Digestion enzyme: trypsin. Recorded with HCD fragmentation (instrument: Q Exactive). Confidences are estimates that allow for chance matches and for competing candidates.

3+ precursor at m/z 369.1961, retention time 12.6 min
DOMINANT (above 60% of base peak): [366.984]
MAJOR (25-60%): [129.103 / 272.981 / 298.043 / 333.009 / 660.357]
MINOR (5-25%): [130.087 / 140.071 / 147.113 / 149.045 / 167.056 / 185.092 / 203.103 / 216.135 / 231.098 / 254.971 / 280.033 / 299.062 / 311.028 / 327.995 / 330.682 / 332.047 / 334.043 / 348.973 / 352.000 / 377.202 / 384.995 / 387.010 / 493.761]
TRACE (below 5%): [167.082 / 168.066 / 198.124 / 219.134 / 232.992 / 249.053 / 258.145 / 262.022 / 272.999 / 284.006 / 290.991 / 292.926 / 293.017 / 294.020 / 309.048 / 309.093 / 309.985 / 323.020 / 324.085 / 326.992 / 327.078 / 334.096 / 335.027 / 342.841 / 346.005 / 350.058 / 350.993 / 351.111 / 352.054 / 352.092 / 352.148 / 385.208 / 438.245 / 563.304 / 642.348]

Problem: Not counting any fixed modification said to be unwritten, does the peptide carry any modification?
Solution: No modifications to list.

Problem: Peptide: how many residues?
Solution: 10 residues.

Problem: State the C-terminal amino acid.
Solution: That is lysine (K).

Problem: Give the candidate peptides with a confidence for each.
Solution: TESKPSVTEK (99%)

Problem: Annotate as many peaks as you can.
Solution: y1-H2O (129.10); y1-NH3 (130.09); y1 (147.11); a2 (203.10); b2 (231.10); y2-H2O (258.15); y6++ (330.68); y3 (377.20); y8++ (438.25); y9-H2O++ (493.76); y5 (563.30); y6-H2O (642.35); y6 (660.36)

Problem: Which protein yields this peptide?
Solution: Microtubule-associated protein 1B (Map1b, P14873), residues 596 to 605.

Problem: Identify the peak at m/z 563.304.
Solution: The ion y5 accounts for m/z 563.304: the last 5 residues (SVTEK), charge 1+.

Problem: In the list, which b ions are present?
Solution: b2.

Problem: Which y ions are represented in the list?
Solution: y1, y3, y5, y6 and y8.